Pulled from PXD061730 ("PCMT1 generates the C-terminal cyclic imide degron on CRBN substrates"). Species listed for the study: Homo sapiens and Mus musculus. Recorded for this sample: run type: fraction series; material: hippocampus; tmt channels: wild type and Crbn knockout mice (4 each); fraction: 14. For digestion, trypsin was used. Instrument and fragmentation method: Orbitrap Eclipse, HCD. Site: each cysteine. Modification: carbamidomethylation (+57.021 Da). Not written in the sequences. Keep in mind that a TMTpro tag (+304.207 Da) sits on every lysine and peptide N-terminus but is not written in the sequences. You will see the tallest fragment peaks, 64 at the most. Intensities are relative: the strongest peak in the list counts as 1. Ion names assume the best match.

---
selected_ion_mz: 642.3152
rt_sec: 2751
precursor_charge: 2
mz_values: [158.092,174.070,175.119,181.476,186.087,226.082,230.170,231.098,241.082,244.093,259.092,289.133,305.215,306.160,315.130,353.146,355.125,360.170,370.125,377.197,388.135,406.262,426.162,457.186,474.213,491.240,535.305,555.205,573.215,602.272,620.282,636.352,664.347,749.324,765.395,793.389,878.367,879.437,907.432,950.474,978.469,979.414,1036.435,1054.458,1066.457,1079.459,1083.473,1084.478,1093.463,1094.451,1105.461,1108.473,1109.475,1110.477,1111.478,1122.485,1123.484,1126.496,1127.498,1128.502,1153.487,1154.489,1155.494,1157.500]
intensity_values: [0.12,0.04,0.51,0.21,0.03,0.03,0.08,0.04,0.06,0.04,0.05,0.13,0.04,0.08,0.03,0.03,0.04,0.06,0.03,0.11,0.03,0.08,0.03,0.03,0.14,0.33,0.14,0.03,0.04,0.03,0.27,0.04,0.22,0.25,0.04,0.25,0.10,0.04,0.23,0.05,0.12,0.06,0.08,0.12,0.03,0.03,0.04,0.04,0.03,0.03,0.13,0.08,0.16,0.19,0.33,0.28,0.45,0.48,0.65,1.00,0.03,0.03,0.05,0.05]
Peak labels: y1 +R 175.119, y2 +M 306.160, y3 +A 377.197, y4 +N 491.240, y5 +E 620.282, y6 +E 749.324, y7 +E 878.367, b1 +T 406.262, b2 +E 535.305, b3 +E 664.347, b4 +E 793.389, b5 +N 907.432, b6 +A 978.469, y1-17 158.092, y2-17 289.133, y3-17 360.170, y4-17 474.213, y5-18 602.272, a3 636.352, a4 765.395, a5 879.437, a6 950.474, internal-ENA 315.130, internal-EEE-18 370.125, internal-EEE 388.135, tag ion 305.215
Peptide: TEEENAMR [firm]
Modified residues: only the fixed ones
Error: +0.8 ppm
Explained intensity: 40%
Backbone bonds with an ion: 7 of 7
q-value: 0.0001
Protein: Microtubule-associated protein 9 (Map9, Q3TRR0)
Location: 500-507
Residues whose order the peaks leave open: none